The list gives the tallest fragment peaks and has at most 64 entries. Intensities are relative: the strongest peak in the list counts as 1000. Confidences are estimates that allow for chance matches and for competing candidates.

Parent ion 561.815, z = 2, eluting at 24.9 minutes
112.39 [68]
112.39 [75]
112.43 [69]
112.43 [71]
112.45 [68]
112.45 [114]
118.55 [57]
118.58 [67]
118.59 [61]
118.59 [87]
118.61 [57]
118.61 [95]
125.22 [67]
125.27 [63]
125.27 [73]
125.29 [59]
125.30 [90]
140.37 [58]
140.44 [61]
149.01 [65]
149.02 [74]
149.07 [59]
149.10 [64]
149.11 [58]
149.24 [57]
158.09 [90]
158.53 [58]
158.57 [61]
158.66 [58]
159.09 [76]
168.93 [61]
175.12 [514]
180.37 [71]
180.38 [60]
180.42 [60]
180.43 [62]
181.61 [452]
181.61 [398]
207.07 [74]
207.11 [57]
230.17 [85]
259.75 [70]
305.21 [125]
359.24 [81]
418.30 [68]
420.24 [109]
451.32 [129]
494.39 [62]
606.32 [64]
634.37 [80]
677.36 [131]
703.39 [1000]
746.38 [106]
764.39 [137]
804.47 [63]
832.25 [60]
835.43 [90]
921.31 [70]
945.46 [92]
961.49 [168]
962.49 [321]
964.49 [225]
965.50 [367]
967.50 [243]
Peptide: [TMTpro]-DWASAIR
ID confidence: probable
Mods: a TMTpro tag on the N-terminus
Molecular formula: C44[13C]7H80N12[15N]2O14
Monoisotopic mass: 1121.6154 Da
Intensity explained: 32%
Backbone bonds with an ion: 6 of 6
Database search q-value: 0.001
Species: Homo sapiens
Observed mass: 1121.615 Da
Ion assignments: {"703.39": "y6", "175.12": "y1", "764.39": "b4", "677.36": "b3", "305.21": "intact tag", "420.24": "b1", "746.38": "b4-H2O", "835.43": "b5", "158.09": "y1-NH3", "359.24": "y3", "159.09": "immonium W", "606.32": "b2"}

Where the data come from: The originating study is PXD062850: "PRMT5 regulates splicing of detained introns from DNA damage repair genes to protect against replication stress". The sample was sourced from Homo sapiens. Sample details: material: Merkel cell carcinoma cells. The digesting enzyme was trypsin. These are HCD spectra acquired on Orbitrap Eclipse.